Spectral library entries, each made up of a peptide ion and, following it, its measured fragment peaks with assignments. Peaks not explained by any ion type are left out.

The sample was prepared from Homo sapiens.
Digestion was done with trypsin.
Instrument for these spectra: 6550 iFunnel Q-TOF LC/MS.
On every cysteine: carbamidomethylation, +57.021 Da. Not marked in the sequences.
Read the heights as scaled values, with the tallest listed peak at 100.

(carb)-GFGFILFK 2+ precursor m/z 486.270
101.035	70	b1
120.080	56	F immonium
248.104	27	b2
294.182	16	y2
305.121	3	b3
436.260	20	y7^2
477.261	17	parent-H2O^2
477.757	15	parent-NH3^2
520.350	20	y4
565.273	13	b5
667.423	10	y5
724.437	100	y6
825.416	8	b7
Conf.: 85%

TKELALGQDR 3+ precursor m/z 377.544
201.090	9	y3-NH3^2
209.607	14	y3^2
272.160	39	b5^2
285.648	18	y5-H2O^2
290.141	14	y2
294.658	43	y5^2
331.197	11	a3
418.204	14	y3
421.239	6	b8^2
472.274	6	b4
475.226	100	y4
515.316	6	a5
526.280	7	b5-NH3
543.312	87	b5
588.304	17	y5
638.379	8	b6-H2O
713.418	7	b7
Conf.: 85%